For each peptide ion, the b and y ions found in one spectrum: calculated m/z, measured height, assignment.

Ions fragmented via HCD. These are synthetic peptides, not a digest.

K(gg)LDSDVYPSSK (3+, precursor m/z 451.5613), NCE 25
147.113, 200 y_1+ | 209.618, 1801 y_4++
234.145, 600 y_2+ | 291.150, 1300 y_5++
321.177, 1000 y_3+ | 337.161, 300 b_5++
356.229, 500 b_2+ | 386.695, 100 b_6++
418.230, 10000 y_4+ | 471.256, 500 b_3+
558.288, 300 b_4+ | 581.293, 4299 y_5+
673.315, 5000 b_5+ | 680.361, 600 y_6+
772.384, 7402 b_6+ | 795.388, 200 y_7+
882.420, 100 y_8+ | 935.447, 400 b_7+

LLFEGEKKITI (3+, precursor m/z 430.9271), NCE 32
132.102, 2100 y_1+ | 227.175, 2000 b_2+
233.150, 3000 y_2+ | 346.234, 200 y_3+
394.747, 2600 y_7++ | 459.269, 2800 y_8++
473.274, 200 b_8++ | 474.329, 2000 y_4+
532.803, 10000 y_9++ | 580.340, 400 b_10++
589.345, 3799 y_10++ | 602.424, 2000 y_5+
731.466, 400 y_6+ | 788.488, 4900 y_7+
917.530, 2900 y_8+ | 945.540, 1100 b_8+
1064.599, 700 y_9+

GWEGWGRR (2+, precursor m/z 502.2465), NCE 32
175.119, 7778 y_1+ | 244.108, 10000 b_2+
316.175, 10000 y_5++ | 380.696, 2222 y_6++
473.736, 2222 y_7++ | 631.342, 2222 y_5+
760.385, 2222 y_6+ | 829.374, 1111 b_7+

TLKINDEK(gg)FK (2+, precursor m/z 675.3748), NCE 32
147.113, 1801 y_1+ | 215.139, 1000 b_2+
294.181, 1000 y_2+ | 343.234, 700 b_3+
456.318, 1899 b_4+ | 536.319, 1600 y_3+
568.309, 7202 y_8++ | 624.851, 1200 y_9++
665.362, 1600 y_4+ | 780.389, 1500 y_5+
814.430, 500 b_7+ | 894.432, 7700 y_6+
1007.516, 10000 y_7+ | 1135.611, 3999 y_8+

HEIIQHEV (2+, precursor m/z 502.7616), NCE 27
118.086, 100 y_1+ | 247.129, 400 y_2+
267.109, 4900 b_2+ | 379.701, 6001 b_6++
380.193, 3000 b_3+ | 384.188, 2400 y_3+
444.222, 10000 b_7++ | 493.277, 1300 b_4+
512.246, 700 y_4+ | 621.336, 6299 b_5+
625.330, 800 y_5+ | 738.414, 2800 y_6+
758.394, 1500 b_6+ | 867.457, 2300 y_7+

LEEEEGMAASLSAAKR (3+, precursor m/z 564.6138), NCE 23
243.134, 2800 b_2+ | 372.177, 400 b_3+
437.759, 300 y_9++ | 501.219, 200 b_4+
531.790, 1100 y_11++ | 596.311, 1200 y_12++
630.262, 200 b_5+ | 660.832, 2000 y_13++
725.354, 10000 y_14++ | 732.436, 200 y_7+
789.875, 2100 y_15++ | 803.473, 100 y_8+
874.510, 100 y_9+

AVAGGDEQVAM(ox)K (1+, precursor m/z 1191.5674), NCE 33
294.148, 2000 y_2+ | 365.185, 3000 y_3+
464.254, 3000 y_4+ | 471.220, 1801 b_6+
592.312, 1300 y_5+ | 600.262, 2500 b_7+
721.355, 1700 y_6+ | 728.321, 10000 b_8+
827.389, 5698 b_9+ | 898.427, 2600 b_10+
1021.462, 1200 y_10+

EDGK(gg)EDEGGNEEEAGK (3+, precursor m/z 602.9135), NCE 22
147.113, 800 y_1+ | 204.134, 5000 y_2+
245.077, 4500 b_2+ | 267.132, 200 y_5++
275.171, 3999 y_3+ | 302.098, 600 b_3+
331.653, 800 y_6++ | 388.675, 3799 y_7++
394.656, 200 b_6++ | 404.214, 3601 y_4+
417.185, 2900 y_8++ | 445.696, 6299 y_9++
459.178, 1100 b_7++ | 487.689, 600 b_8++
510.217, 2200 y_10++ | 516.199, 500 b_9++
533.257, 9199 y_5+ | 544.236, 800 b_4+
567.731, 2800 y_11++ | 573.221, 1300 b_10++
632.252, 3101 y_12++ | 637.742, 1000 b_11++
662.299, 8398 y_6+ | 673.279, 1100 b_5+
702.263, 400 b_12++ | 753.321, 1300 y_13++
766.785, 500 b_13++ | 776.342, 5000 y_7+
781.832, 8501 y_14++ | 788.306, 900 b_6+
802.303, 400 b_14++ | 830.814, 300 b_15++
833.364, 5400 y_8+ | 839.345, 1899 y_15++
890.385, 10000 y_9+ | 917.348, 1000 b_7+
974.370, 400 b_8+ | 1019.428, 800 y_10+
1031.391, 500 b_9+ | 1134.455, 400 y_11+
1145.434, 200 b_10+ | 1263.497, 100 y_12+

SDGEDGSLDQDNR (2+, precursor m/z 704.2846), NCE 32
175.119, 1300 y_1+ | 203.066, 4700 b_2+
260.088, 5498 b_3+ | 289.162, 6499 y_2+
380.683, 100 y_6++ | 389.130, 1400 b_4+
404.189, 2300 y_3+ | 504.157, 1200 b_5+
510.223, 200 y_9++ | 532.247, 6001 y_4+
561.179, 300 b_6+ | 603.255, 300 y_11++
647.274, 9102 y_5+ | 760.358, 6299 y_6+
847.390, 4199 y_7+ | 876.322, 200 b_9+
904.412, 10000 y_8+ | 1019.439, 9902 y_9+
1148.481, 900 y_10+ | 1205.503, 2000 y_11+

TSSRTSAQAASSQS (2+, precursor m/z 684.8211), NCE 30
234.108, 3401 y_2+ | 321.140, 1600 y_3+
445.720, 1899 b_9++ | 481.239, 2800 b_10++
524.755, 2700 b_11++ | 691.337, 1300 b_7+
819.396, 3501 b_8+ | 890.433, 3601 b_9+
961.470, 10000 b_10+ | 1048.502, 4500 b_11+
1135.534, 4600 b_12+

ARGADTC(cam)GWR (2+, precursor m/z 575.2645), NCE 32
175.119, 5898 y_1+ | 228.146, 1600 b_2+
361.198, 400 y_2+ | 418.220, 900 y_3+
471.231, 9199 b_5+ | 488.209, 300 b_9++
539.746, 900 y_9++ | 572.279, 700 b_6+
578.250, 800 y_4+ | 679.298, 10000 y_5+
732.309, 1300 b_7+ | 789.331, 3601 b_8+
794.325, 1801 y_6+ | 865.362, 600 y_7+
922.384, 7500 y_8+ | 975.410, 2200 b_9+

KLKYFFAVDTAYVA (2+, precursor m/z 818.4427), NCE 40
189.123, 10000 y_2+ | 242.186, 4001 b_2+
370.281, 4001 b_3+ | 449.763, 1637 b_7++
499.297, 1273 b_8++ | 533.345, 3093 b_4+
556.811, 3455 b_9++ | 607.334, 909 b_10++
680.413, 4183 b_5+ | 827.481, 3819 b_6+
898.519, 9272 b_7+ | 997.587, 3819 b_8+
1112.614, 2000 b_9+ | 1213.662, 909 b_10+
1284.699, 2365 b_11+

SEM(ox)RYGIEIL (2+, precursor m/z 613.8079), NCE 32
132.102, 1700 y_1+ | 217.082, 600 b_2+
245.186, 1801 y_2+ | 370.655, 400 b_6++
427.197, 500 b_7++ | 491.719, 900 b_8++
520.218, 500 b_4+ | 683.282, 400 b_5+
740.303, 1801 b_6+ | 853.387, 3000 b_7+
863.499, 200 y_7+ | 982.430, 10000 b_8+
1010.534, 300 y_8+ | 1095.514, 1100 b_9+

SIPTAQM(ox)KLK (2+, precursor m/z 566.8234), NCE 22
201.123, 500 b_2+ | 466.765, 10000 y_8++
535.327, 300 y_4+ | 932.523, 1200 y_8+